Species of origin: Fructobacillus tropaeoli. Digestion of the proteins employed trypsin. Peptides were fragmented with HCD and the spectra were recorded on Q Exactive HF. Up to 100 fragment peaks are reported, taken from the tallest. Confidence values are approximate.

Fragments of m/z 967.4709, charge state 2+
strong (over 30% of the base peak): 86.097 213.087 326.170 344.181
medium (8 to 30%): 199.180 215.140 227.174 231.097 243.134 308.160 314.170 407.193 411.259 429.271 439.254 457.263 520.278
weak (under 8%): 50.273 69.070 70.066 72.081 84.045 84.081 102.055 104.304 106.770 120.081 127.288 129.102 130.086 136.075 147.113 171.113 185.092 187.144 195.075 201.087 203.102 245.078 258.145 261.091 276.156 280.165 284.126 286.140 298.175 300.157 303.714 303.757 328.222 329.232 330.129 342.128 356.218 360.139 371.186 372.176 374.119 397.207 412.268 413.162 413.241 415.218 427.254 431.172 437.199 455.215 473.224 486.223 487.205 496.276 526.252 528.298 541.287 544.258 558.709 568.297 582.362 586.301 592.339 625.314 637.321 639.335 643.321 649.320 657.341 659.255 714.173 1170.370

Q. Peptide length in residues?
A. A total of 17 residues.

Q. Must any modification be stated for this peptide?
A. None.

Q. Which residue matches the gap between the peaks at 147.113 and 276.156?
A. A difference of 129.043 is observed; it matches glutamate (E), residue mass 129.043.

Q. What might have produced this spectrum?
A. ETLIEAVADVDEELMEK - 0.99

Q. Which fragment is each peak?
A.
y(1): 147.113
y(2): 276.156
y(3): 407.193
y(4): 520.278
y(5): 649.320
b(2): 231.097
b(3): 344.181
b(4): 457.263
b(5): 586.301
b(6): 657.341
y(1)-H2O: 129.102
y(1)-NH3: 130.086
y(2)-H2O: 258.145
b(2)-H2O: 213.087
b(3)-H2O: 326.170
b(4)-H2O: 439.254
b(5)-H2O: 568.297
b(6)-H2O: 639.335
a(1): 102.055
a(2): 203.102
a(4): 429.271
int(AV): 171.113
int(TL-CO): 187.144
int(LI-CO): 199.180
int(EA): 201.087
int(TL): 215.140
int(LI): 227.174
int(IE): 243.134
int(DE): 245.078
int(ME): 261.091
int(VAD): 286.140
int(EAV): 300.157
int(IEA): 314.170
int(TLI): 328.222
int(DVD): 330.129
int(LIE): 356.218
int(EEL): 372.176
int(DEE): 374.119
int(IEAV): 413.241
int(LIEA): 427.254
int(DEEL): 487.205
imm V: 72.081
imm E-H2O: 84.045
imm K-NH3: 84.081
imm L/I: 86.097

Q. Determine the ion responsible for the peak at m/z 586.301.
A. That's b(5) at m/z 586.301, in other words the first 5 residues (ETLIE), charge 1+.